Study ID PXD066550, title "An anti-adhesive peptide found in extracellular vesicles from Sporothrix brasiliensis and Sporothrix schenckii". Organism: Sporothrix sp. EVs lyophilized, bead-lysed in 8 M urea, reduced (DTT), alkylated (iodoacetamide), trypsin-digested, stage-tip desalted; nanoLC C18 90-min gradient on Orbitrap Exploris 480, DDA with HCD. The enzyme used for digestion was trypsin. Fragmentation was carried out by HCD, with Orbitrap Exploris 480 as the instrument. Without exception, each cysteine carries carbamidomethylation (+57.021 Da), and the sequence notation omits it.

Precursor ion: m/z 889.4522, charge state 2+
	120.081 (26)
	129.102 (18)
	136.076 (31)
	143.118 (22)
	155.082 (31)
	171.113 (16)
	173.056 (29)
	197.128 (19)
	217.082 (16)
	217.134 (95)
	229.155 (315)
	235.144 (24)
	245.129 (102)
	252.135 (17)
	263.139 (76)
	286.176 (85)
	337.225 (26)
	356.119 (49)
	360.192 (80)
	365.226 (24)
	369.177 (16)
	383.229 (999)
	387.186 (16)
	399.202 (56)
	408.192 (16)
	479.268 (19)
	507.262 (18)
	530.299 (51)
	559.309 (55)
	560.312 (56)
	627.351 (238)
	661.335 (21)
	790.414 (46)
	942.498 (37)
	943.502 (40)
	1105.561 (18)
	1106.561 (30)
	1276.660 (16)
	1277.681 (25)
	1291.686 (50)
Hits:
#1 (carb)-EGGSIPVTLTFEQATGK [40%]
Identified fragments:
1291.686 → y12
173.056 → b1
129.102 → y1-18
356.119 → b4-18
120.081 → imm F